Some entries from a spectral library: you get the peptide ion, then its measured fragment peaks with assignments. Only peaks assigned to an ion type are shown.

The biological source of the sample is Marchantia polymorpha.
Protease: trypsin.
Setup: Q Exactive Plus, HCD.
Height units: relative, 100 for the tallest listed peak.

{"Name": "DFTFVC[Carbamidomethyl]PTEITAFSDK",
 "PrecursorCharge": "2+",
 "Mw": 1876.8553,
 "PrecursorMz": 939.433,
 "masses": [120.080, 129.102, 130.085, 133.042, 147.112, 219.148, 221.127, 231.113, 235.107, 247.144, 249.122, 262.138, 263.101, 346.138, 348.191, 349.171, 364.149, 407.173, 483.218, 493.206, 496.236, 511.216, 554.776, 567.272, 592.272, 610.285, 613.320, 634.791, 668.320, 752.299, 1090.530, 1108.547, 1250.557, 1268.576, 1367.642, 1514.708],
 "heights": [28, 7, 5, 5, 10, 5, 12, 6, 21, 5, 27, 5, 26, 53, 9, 11, 41, 8, 5, 49, 11, 19, 4, 9, 6, 11, 5, 16, 17, 5, 5, 89, 7, 100, 38, 9],
 "label": ["F immonium", "y1-H2O", "y1-NH3", "C(cam) immonium", "y1", "FV-CO internal", "FT-CO internal", "FT-H2O internal", "a2", "FV internal", "FT internal", "y2", "b2", "b3-H2O", "TFV internal", "y3", "b3", "FVC[Carbamidomethyl] internal", "a4", "b4-H2O", "y4", "b4", "y10++", "y5", "b5-H2O", "b5", "PTEITA internal", "y11++", "y6", "b6-H2O", "y10-H2O", "y10", "y11-H2O", "y11", "y12", "y13"]}
Confidence: confident

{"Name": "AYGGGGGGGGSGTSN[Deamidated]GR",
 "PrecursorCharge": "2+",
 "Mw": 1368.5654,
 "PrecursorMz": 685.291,
 "masses": [136.075, 175.119, 207.113, 221.091, 229.094, 232.140, 235.108, 292.128, 434.198, 511.219, 559.233, 568.238, 592.267, 641.265, 676.277, 679.300, 736.322, 793.341, 850.361, 907.388, 964.398, 1021.417, 1078.441, 1135.466],
 "heights": [68, 11, 100, 8, 12, 69, 29, 14, 15, 10, 32, 37, 28, 11, 21, 17, 26, 32, 46, 41, 34, 33, 31, 86],
 "label": ["Y immonium", "y1", "a2", "YG internal", "GGGG internal", "y2", "b2", "b3", "y4", "y13++", "b8-H2O", "y15++", "y6", "y16-NH3++", "parent-H2O++", "y7", "y8", "y9", "y10", "y11", "y12", "y13", "y14", "y15"]}
Confidence: confident

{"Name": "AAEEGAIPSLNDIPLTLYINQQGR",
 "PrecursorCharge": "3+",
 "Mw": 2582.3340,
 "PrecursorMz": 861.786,
 "masses": [115.087, 136.075, 143.081, 175.118, 183.149, 211.143, 232.139, 258.107, 259.092, 272.122, 294.180, 312.190, 343.161, 360.198, 387.149, 401.164, 412.220, 425.273, 440.175, 458.187, 488.256, 501.229, 511.212, 527.244, 529.223, 588.339, 602.298, 614.312, 624.298, 640.327, 642.307, 642.852, 651.859, 715.382, 878.444, 971.520, 972.025, 991.528, 1092.575, 1168.543, 1205.659, 1281.630, 1284.696, 1285.690, 1302.712],
 "heights": [5, 6, 9, 4, 16, 14, 11, 4, 4, 6, 16, 14, 8, 8, 4, 6, 8, 4, 6, 8, 9, 6, 10, 57, 44, 4, 35, 11, 8, 32, 36, 6, 18, 38, 61, 8, 10, 21, 30, 9, 8, 10, 5, 7, 100],
 "label": ["a2", "Y immonium", "b2", "y1", "IP-CO internal", "IP internal", "y2", "EGA internal", "EE internal", "b3", "PLT-H2O internal", "PLT internal", "LND internal", "y3", "AEEG internal", "b4", "PSLN internal", "IPLT internal", "b5-H2O", "b5", "y4", "a6", "b6-H2O", "PSLND internal", "b6", "PLTLY internal", "y5", "a7", "b7-H2O", "PSLNDI internal", "b7", "y11-H2O++", "y11++", "y6", "y7", "y17++", "y17++ isotope", "y8", "y9", "b12", "y10", "b13", "y11-H2O", "y11-NH3", "y11"]}
Confidence: confident